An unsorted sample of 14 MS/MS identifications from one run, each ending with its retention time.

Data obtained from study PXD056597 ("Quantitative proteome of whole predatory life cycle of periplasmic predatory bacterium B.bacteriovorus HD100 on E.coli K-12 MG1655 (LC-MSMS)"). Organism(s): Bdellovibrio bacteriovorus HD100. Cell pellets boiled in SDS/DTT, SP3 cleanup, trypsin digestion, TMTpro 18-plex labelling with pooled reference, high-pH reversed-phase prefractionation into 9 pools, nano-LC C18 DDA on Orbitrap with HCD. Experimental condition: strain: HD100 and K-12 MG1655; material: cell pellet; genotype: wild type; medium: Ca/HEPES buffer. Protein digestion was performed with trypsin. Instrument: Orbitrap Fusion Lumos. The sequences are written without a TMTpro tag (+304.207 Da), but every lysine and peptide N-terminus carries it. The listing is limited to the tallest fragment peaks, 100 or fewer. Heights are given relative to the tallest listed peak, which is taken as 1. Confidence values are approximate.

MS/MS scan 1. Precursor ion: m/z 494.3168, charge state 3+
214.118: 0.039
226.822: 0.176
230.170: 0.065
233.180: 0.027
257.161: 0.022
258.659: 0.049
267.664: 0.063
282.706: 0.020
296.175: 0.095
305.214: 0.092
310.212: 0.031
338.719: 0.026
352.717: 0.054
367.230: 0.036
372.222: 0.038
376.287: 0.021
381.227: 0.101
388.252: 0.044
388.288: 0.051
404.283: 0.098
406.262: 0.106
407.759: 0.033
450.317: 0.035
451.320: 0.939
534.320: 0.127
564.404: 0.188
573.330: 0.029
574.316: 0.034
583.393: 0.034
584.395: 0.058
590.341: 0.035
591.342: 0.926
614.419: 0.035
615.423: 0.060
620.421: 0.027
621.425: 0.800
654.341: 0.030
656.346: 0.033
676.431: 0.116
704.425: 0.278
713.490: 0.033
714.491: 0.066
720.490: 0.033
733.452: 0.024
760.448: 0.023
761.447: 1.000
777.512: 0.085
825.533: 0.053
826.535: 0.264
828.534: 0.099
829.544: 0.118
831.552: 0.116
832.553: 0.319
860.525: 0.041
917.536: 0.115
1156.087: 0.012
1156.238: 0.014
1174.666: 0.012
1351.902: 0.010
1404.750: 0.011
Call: TQGLGVGLK
Estimated probability: 0.99
Explained peaks:
* 451.32 = y1
* 564.40 = y2
* 282.71 = y2++
* 621.43 = y3
* 720.49 = y4
* 777.51 = y5
* 406.26 = b1
* 534.32 = b2
* 591.34 = b3
* 704.43 = b4
* 761.45 = b5
* 917.54 = b7
* 573.33 = b3-H2O
* 574.32 = b3-NH3
* 676.43 = a4
* 733.45 = a5
* 214.12 = int(GVG)
* 305.21 = tag ion
Retention time: 62.5 min

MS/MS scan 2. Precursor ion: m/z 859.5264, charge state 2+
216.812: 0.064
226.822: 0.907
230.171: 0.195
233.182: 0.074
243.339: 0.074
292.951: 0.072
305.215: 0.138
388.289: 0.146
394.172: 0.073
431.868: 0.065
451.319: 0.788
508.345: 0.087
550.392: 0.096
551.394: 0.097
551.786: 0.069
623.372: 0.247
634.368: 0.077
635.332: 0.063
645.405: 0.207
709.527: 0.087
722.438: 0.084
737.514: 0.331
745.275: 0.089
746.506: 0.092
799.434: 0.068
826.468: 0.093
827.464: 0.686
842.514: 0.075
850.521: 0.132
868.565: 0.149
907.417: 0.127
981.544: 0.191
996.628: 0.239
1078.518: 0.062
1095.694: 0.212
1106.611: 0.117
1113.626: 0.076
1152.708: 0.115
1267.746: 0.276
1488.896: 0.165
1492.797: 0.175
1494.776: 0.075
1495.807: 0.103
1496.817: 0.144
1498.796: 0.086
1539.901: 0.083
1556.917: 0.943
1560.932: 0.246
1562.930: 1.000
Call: KMQVGDK
Estimated probability: 0.99
Explained peaks:
* 451.32 = y1
* 623.37 = y3
* 722.44 = y4
* 981.54 = y6
* 737.51 = b1
* 868.57 = b2
* 996.63 = b3
* 1095.69 = b4
* 1152.71 = b5
* 1267.75 = b6
* 634.37 = b6++
* 709.53 = a1
* 850.52 = p-H2O++
* 305.22 = tag ion
Retention time: 47.0 min

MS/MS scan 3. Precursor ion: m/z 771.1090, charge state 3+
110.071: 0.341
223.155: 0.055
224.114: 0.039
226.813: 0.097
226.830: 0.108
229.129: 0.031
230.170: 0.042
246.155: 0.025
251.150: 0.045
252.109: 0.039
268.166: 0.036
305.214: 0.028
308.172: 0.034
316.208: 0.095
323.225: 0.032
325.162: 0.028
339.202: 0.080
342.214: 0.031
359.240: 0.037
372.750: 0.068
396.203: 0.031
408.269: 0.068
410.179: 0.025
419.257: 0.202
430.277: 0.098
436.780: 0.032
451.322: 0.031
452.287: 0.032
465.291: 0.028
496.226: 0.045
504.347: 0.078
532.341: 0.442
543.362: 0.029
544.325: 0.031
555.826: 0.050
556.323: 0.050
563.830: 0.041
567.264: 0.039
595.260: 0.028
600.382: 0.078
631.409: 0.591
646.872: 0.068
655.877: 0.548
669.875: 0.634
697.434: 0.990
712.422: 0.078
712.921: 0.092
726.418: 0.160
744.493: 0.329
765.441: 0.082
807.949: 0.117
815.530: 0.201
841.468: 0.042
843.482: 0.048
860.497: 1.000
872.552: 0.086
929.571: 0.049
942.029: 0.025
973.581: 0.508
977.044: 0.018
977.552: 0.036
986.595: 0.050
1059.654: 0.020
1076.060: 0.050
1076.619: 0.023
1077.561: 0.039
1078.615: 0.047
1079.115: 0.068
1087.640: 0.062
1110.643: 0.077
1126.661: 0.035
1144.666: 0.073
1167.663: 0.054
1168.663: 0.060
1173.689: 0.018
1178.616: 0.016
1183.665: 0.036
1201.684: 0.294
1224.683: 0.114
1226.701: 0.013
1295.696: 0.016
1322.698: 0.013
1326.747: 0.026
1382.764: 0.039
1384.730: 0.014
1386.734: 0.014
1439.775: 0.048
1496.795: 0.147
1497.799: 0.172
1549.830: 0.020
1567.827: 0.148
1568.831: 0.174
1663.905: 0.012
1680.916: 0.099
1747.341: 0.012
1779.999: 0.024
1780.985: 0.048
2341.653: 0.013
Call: NIVIAGGGTGGHIYPGIAIAR
Estimated probability: 0.99
Explained peaks:
* 246.16 = y2
* 359.24 = y3
* 430.28 = y4
* 543.36 = y5
* 600.38 = y6
* 697.43 = y7
* 860.50 = y8
* 973.58 = y9
* 1110.64 = y10
* 555.83 = y10++
* 1167.66 = y11
* 1224.68 = y12
* 1382.76 = y14
* 1439.78 = y15
* 1496.80 = y16
* 1567.83 = y17
* 1680.92 = y18
* 1780.00 = y19
* 419.26 = b1
* 532.34 = b2
* 631.41 = b3
* 744.49 = b4
* 815.53 = b5
* 872.55 = b6
* 929.57 = b7
* 986.60 = b8
* 1087.64 = b9
* 1144.67 = b10
* 1201.68 = b11
* 669.88 = b12++
* 726.42 = b13++
* 807.95 = b14++
* 977.04 = b18++
* 229.13 = y2-NH3
* 342.21 = y3-NH3
* 1549.83 = y17-H2O
* 1126.66 = b10-H2O
* 1183.67 = b11-H2O
* 504.35 = a2
* 1059.65 = a9
* 1173.69 = a11
* 765.44 = p-NH3+++
* 223.16 = int(HI-CO)
* 251.15 = int(HI)
* 252.11 = int(GGH)
* 268.17 = int(PGI)
* 308.17 = int(GHI)
* 339.20 = int(PGIA)
* 452.29 = int(PGIAI)
* 110.07 = Imm-H
* 305.21 = tag ion
* 556.32 = y10++ 13C
* 977.55 = b18++ 13C
* 1168.66 = y11 13C
* 1497.80 = y16 13C
* 1568.83 = y17 13C
Retention time: 72.1 min

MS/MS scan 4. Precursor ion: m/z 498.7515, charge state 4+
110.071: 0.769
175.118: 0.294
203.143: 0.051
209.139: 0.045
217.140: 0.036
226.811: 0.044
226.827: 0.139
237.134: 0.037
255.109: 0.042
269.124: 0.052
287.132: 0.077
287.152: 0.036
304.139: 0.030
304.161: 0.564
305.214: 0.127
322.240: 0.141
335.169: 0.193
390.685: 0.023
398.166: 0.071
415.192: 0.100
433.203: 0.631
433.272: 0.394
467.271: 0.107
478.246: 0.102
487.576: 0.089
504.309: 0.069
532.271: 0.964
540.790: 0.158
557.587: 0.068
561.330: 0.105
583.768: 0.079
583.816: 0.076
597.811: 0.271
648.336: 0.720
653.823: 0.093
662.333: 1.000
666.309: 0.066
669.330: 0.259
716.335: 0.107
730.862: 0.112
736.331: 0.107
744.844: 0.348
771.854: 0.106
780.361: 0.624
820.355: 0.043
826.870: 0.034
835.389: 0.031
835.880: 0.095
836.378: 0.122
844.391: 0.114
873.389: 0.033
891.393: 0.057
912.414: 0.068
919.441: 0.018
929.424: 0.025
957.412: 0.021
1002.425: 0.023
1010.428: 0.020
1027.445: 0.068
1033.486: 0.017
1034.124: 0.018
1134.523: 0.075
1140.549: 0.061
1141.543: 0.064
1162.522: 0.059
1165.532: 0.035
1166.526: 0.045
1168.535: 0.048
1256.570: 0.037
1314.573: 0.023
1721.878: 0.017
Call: QAGTFRDNEHVEER
Estimated probability: 0.99
Explained peaks:
* 175.12 = y1
* 304.16 = y2
* 433.20 = y3
* 532.27 = y4
* 669.33 = y5
* 335.17 = y5++
* 912.41 = y7
* 1027.45 = y8
* 716.34 = y11++
* 744.84 = y12++
* 780.36 = y13++
* 433.27 = b1
* 504.31 = b2
* 561.33 = b3
* 540.79 = b7++
* 597.81 = b8++
* 662.33 = b9++
* 730.86 = b10++
* 487.58 = b10+++
* 287.13 = y2-NH3
* 415.19 = y3-H2O
* 390.69 = y6-H2O++
* 1165.53 = y9-H2O
* 1166.53 = y9-NH3
* 736.33 = y12-NH3++
* 771.85 = y13-NH3++
* 653.82 = b9-NH3++
* 209.14 = int(HV-CO)
* 237.13 = int(HV)
* 110.07 = Imm-H
* 305.21 = tag ion
Retention time: 31.3 min

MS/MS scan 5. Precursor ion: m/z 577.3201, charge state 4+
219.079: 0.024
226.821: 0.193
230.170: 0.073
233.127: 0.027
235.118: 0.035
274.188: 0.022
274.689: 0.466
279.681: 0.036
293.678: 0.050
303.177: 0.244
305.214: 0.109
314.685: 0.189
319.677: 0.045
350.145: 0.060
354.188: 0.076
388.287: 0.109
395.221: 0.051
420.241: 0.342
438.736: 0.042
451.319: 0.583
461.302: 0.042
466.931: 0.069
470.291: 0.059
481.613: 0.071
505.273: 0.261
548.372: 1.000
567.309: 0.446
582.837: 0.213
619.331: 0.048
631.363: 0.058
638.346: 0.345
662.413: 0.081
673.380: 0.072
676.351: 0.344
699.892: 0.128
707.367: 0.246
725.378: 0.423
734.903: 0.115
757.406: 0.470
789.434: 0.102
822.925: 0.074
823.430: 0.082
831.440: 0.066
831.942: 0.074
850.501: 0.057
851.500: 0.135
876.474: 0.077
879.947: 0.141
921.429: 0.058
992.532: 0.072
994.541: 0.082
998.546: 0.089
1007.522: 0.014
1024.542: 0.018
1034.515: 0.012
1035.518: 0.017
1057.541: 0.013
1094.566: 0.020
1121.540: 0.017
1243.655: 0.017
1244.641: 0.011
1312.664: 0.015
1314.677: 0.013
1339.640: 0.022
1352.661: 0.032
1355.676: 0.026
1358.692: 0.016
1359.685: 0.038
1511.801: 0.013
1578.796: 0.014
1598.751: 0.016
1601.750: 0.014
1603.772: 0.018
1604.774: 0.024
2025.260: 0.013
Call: DFASLGLRPHDMNPK
Estimated probability: 0.99
Explained peaks:
* 451.32 = y1
* 548.37 = y2
* 274.69 = y2++
* 662.41 = y3
* 734.90 = y10++
* 420.24 = b1
* 567.31 = b2
* 638.35 = b3
* 725.38 = b4
* 582.84 = b8++
* 631.36 = b9++
* 699.89 = b10++
* 466.93 = b10+++
* 757.41 = b11++
* 505.27 = b11+++
* 822.93 = b12++
* 879.95 = b13++
* 707.37 = b4-H2O
* 235.12 = int(PH)
* 350.15 = int(PHD)
* 305.21 = tag ion
* 823.43 = b12++ 13C
Retention time: 63.9 min

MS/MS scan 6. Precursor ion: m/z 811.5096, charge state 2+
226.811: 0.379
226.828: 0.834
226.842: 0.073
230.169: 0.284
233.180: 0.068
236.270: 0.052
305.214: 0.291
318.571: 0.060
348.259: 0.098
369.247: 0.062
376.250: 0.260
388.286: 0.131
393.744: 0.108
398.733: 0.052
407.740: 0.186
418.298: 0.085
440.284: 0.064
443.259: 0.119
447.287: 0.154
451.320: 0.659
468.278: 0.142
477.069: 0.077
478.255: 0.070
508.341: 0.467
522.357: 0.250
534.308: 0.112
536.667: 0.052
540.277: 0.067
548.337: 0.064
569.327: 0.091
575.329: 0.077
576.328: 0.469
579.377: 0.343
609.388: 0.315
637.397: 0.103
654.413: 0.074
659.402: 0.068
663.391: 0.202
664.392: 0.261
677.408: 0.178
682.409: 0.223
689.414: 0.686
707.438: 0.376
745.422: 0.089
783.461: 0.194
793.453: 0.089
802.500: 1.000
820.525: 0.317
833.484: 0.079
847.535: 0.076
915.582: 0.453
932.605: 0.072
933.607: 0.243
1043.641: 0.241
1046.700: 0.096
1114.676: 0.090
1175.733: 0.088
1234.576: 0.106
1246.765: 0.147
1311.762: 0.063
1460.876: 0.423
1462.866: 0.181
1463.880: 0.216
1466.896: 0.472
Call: AAELLIQAGK
Estimated probability: 0.99
Explained peaks:
* 451.32 = y1
* 508.34 = y2
* 579.38 = y3
* 707.44 = y4
* 820.53 = y5
* 933.61 = y6
* 1046.70 = y7
* 1175.73 = y8
* 1246.77 = y9
* 376.25 = b1
* 447.29 = b2
* 576.33 = b3
* 689.41 = b4
* 802.50 = b5
* 915.58 = b6
* 1043.64 = b7
* 1114.68 = b8
* 348.26 = a1
* 548.34 = a3
* 305.21 = tag ion
Retention time: 74.7 min

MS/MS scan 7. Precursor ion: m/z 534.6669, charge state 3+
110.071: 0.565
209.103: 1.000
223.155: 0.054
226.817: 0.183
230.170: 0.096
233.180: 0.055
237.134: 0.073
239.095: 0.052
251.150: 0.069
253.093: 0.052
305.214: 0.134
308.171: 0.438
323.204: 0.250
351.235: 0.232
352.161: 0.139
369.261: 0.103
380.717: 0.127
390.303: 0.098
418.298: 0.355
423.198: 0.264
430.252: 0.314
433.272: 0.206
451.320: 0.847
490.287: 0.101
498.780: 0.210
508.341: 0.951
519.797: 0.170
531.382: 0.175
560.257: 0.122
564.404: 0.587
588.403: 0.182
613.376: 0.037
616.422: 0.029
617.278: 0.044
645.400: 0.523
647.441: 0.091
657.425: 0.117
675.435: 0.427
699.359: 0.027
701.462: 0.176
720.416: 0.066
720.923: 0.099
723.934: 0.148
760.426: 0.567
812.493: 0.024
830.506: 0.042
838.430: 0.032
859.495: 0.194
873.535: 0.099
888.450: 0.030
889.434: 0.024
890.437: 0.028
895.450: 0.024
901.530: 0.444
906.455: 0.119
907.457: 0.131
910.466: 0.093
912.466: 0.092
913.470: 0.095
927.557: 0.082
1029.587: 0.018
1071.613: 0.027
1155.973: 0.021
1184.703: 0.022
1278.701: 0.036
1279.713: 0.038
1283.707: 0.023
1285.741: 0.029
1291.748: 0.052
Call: IIGSPEHLK
Estimated probability: 0.99
Explained peaks:
* 451.32 = y1
* 564.40 = y2
* 701.46 = y3
* 351.24 = y3++
* 830.51 = y4
* 927.56 = y5
* 1071.61 = y7
* 1184.70 = y8
* 418.30 = b1
* 531.38 = b2
* 588.40 = b3
* 675.44 = b4
* 901.53 = b6
* 519.80 = b7++
* 812.49 = y4-H2O
* 657.43 = b4-H2O
* 390.30 = a1
* 647.44 = a4
* 873.54 = a6
* 110.07 = Imm-H
* 305.21 = tag ion
Retention time: 58.2 min

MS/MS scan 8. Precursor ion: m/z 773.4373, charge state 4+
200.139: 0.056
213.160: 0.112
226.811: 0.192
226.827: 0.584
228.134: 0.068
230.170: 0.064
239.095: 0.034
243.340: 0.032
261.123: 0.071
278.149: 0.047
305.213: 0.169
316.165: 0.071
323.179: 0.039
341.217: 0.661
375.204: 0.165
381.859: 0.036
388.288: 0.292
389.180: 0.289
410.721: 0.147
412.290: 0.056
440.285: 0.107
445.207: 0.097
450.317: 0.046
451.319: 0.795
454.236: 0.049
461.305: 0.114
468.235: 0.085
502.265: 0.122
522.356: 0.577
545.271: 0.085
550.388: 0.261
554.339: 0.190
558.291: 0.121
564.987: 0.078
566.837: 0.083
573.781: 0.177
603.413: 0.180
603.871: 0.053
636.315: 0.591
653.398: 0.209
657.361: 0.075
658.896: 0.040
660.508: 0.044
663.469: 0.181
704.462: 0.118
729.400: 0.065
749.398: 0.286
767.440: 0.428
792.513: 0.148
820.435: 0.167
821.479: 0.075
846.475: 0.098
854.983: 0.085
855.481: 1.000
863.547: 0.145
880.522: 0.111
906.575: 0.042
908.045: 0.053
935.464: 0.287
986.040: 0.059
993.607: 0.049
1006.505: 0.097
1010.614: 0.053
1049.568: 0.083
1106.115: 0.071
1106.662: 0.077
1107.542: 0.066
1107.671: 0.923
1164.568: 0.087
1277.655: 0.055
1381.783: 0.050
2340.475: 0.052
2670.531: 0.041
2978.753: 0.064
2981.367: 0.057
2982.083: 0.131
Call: SEDIADATGIKPYQLLNMAK
Estimated probability: 0.99
Explained peaks:
* 451.32 = y1
* 522.36 = y2
* 653.40 = y3
* 767.44 = y4
* 880.52 = y5
* 993.61 = y6
* 1381.78 = y9
* 636.32 = b3
* 749.40 = b4
* 820.44 = b5
* 935.46 = b6
* 1006.51 = b7
* 1107.54 = b8
* 1164.57 = b9
* 1277.66 = b10
* 855.48 = b11++
* 1049.57 = b14++
* 1106.12 = b15++
* 846.48 = b11-H2O++
* 200.14 = int(LN-CO)
* 228.13 = int(LN)
* 261.12 = int(PY)
* 341.22 = int(LLN)
* 389.18 = int(PYQ)
* 502.27 = int(PYQL)
* 603.41 = int(GIK)
* 704.46 = int(TGIK)
* 821.48 = int(KPYQ)
* 305.21 = tag ion
Retention time: 84.9 min

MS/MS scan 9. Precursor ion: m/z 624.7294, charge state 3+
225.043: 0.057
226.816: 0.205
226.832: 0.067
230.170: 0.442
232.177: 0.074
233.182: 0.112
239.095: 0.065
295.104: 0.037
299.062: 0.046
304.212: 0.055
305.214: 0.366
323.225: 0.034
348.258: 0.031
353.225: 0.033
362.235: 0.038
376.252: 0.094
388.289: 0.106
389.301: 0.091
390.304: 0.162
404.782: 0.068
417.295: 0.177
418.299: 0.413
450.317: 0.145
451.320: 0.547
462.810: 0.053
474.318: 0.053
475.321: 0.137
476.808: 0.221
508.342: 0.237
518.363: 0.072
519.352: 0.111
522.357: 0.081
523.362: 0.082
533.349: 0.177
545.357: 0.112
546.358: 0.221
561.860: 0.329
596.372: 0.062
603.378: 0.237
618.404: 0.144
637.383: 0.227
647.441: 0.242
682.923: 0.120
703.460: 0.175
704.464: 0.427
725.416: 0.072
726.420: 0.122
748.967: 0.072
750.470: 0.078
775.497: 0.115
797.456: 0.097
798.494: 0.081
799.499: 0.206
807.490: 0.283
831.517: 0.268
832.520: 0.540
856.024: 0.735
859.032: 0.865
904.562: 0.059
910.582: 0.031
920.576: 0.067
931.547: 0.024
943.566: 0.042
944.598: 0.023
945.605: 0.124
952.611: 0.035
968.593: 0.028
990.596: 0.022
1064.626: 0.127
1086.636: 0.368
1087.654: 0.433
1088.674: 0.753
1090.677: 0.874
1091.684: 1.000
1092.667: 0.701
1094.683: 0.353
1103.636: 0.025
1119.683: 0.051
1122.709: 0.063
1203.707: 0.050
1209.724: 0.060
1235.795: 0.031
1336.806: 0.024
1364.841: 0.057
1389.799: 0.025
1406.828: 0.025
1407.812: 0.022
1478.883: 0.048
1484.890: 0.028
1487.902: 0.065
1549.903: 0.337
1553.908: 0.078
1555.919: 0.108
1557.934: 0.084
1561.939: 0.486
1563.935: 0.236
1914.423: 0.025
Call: AKGSIGIEGK
Estimated probability: 0.99
Explained peaks:
* 451.32 = y1
* 508.34 = y2
* 637.38 = y3
* 750.47 = y4
* 807.49 = y5
* 920.58 = y6
* 1064.63 = y8
* 748.97 = y9++
* 376.25 = b1
* 404.78 = b2++
* 952.61 = b4
* 476.81 = b4++
* 533.35 = b5++
* 1122.71 = b6
* 561.86 = b6++
* 1235.80 = b7
* 618.40 = b7++
* 1364.84 = b8
* 682.92 = b8++
* 348.26 = a1
* 305.21 = tag ion
Probable second peptide in the scan: IGAGPVK, charge 2, m/z 625.41; its peaks: b2 475.32, b3 546.36, b4 603.38, y3 647.44, y4 704.46, y5 775.50, b6 799.50, y6 832.52
Retention time: 52.8 min

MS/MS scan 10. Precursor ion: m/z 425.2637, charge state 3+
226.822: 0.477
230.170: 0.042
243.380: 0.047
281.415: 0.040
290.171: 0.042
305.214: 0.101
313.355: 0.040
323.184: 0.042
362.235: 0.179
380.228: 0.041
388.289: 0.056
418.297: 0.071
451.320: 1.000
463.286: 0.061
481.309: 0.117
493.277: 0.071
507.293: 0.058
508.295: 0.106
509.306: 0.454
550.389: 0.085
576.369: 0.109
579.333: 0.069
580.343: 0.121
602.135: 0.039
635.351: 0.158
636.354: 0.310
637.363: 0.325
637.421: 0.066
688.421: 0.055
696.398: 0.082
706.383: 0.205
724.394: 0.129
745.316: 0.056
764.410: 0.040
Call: GFAGSVK
Estimated probability: 0.99
Explained peaks:
* 451.32 = y1
* 550.39 = y2
* 637.42 = y3
* 362.24 = b1
* 509.31 = b2
* 580.34 = b3
* 637.36 = b4
* 724.39 = b5
* 706.38 = b5-H2O
* 481.31 = a2
* 696.40 = a5
* 305.21 = tag ion
Retention time: 52.6 min

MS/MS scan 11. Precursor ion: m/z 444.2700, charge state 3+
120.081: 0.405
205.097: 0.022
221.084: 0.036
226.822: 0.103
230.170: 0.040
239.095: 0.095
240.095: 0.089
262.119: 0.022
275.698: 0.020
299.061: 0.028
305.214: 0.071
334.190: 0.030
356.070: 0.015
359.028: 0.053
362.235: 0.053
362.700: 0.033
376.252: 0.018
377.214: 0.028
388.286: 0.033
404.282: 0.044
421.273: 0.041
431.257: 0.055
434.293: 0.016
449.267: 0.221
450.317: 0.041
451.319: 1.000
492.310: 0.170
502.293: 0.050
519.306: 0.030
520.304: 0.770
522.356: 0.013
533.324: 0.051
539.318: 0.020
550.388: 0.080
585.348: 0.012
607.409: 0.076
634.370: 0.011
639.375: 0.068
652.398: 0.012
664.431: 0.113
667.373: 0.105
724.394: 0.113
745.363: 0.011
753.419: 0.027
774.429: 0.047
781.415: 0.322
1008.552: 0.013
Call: GSAFGGVK
Estimated probability: 0.99
Explained peaks:
* 451.32 = y1
* 550.39 = y2
* 275.70 = y2++
* 607.41 = y3
* 664.43 = y4
* 362.24 = b1
* 449.27 = b2
* 520.30 = b3
* 667.37 = b4
* 724.39 = b5
* 781.42 = b6
* 434.29 = y1-NH3
* 431.26 = b2-H2O
* 502.29 = b3-H2O
* 421.27 = a2
* 492.31 = a3
* 639.38 = a4
* 753.42 = a6
* 205.10 = int(FG)
* 262.12 = int(FGG)
* 120.08 = Imm-F
* 305.21 = tag ion
Retention time: 53.2 min

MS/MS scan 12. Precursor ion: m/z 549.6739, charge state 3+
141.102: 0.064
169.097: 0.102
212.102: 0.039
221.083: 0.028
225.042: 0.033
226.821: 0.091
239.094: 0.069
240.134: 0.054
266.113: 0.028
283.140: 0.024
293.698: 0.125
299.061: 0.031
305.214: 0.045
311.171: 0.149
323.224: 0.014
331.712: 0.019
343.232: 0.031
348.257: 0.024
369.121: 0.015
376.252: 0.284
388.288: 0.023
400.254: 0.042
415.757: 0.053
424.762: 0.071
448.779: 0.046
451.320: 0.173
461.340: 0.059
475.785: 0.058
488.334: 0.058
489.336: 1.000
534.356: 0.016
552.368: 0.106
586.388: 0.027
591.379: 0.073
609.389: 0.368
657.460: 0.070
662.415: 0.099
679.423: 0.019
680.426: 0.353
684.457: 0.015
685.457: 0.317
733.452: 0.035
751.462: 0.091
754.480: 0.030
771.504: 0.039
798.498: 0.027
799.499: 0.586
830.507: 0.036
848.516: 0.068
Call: AIPVNPAAGTK
Estimated probability: 0.99
Explained peaks:
* 451.32 = y1
* 552.37 = y2
* 609.39 = y3
* 680.43 = y4
* 751.46 = y5
* 848.52 = y6
* 424.76 = y6++
* 376.25 = b1
* 489.34 = b2
* 586.39 = b3
* 685.46 = b4
* 799.50 = b5
* 534.36 = y2-H2O
* 591.38 = y3-H2O
* 662.42 = y4-H2O
* 331.71 = y4-H2O++
* 733.45 = y5-H2O
* 830.51 = y6-H2O
* 415.76 = y6-H2O++
* 348.26 = a1
* 461.34 = a2
* 657.46 = a4
* 771.50 = a5
* 141.10 = int(PA-CO)
* 169.10 = int(PA)
* 212.10 = int(NP)
* 240.13 = int(PAA)
* 283.14 = int(NPA)
* 311.17 = int(PVN)
* 305.21 = tag ion
Retention time: 58.2 min

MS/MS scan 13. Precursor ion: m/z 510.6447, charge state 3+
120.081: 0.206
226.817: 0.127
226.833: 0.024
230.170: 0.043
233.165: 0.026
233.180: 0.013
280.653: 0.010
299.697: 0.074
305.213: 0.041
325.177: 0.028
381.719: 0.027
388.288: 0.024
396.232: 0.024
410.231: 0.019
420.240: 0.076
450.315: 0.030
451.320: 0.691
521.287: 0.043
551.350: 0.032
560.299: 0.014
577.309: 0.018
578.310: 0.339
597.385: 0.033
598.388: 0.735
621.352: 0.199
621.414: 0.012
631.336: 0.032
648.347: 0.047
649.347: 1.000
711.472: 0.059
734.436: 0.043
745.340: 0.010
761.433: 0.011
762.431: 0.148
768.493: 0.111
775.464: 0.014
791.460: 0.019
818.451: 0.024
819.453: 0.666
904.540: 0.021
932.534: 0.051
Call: DTGALGLFK
Estimated probability: 0.99
Explained peaks:
* 451.32 = y1
* 598.39 = y2
* 299.70 = y2++
* 711.47 = y3
* 768.49 = y4
* 420.24 = b1
* 521.29 = b2
* 578.31 = b3
* 649.35 = b4
* 762.43 = b5
* 819.45 = b6
* 932.53 = b7
* 560.30 = b3-H2O
* 631.34 = b4-H2O
* 621.35 = a4
* 734.44 = a5
* 791.46 = a6
* 904.54 = a7
* 120.08 = Imm-F
* 305.21 = tag ion
Retention time: 77.7 min

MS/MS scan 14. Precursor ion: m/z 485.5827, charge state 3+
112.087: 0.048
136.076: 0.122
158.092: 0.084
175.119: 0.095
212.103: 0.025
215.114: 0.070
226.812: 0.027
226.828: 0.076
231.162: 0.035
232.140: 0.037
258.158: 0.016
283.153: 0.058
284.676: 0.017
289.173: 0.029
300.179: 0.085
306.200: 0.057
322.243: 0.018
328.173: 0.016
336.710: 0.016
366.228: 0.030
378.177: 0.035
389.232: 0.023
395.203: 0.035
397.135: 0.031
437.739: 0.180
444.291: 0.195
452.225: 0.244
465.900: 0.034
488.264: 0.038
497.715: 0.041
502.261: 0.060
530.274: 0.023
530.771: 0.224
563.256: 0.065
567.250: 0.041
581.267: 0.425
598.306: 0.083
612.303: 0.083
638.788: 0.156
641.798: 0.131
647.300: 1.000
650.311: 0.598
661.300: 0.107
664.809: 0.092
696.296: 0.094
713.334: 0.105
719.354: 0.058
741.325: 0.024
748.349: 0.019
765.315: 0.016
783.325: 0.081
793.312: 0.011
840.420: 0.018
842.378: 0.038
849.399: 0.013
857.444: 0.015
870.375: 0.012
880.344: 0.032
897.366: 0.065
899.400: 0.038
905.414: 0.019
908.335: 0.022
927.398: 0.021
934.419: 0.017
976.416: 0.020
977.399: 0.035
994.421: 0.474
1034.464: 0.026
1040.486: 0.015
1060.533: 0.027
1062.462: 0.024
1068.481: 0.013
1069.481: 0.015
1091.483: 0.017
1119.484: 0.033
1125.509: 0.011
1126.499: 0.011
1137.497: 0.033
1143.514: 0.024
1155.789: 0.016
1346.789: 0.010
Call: RPNSDEGYGR
Estimated probability: 0.99
Explained peaks:
* 175.12 = y1
* 232.14 = y2
* 395.20 = y3
* 452.23 = y4
* 581.27 = y5
* 696.30 = y6
* 783.33 = y7
* 897.37 = y8
* 994.42 = y9
* 497.72 = y9++
* 231.16 = b1++
* 336.71 = b3++
* 437.74 = b5++
* 502.26 = b6++
* 1060.53 = b7
* 530.77 = b7++
* 612.30 = b8++
* 158.09 = y1-NH3
* 215.11 = y2-NH3
* 378.18 = y3-NH3
* 563.26 = y5-H2O
* 765.32 = y7-H2O
* 880.34 = y8-NH3
* 976.42 = y9-H2O
* 977.40 = y9-NH3
* 857.44 = b5-NH3
* 212.10 = int(PN)
* 112.09 = Imm-R-NH3
* 136.08 = Imm-Y
Retention time: 24.9 min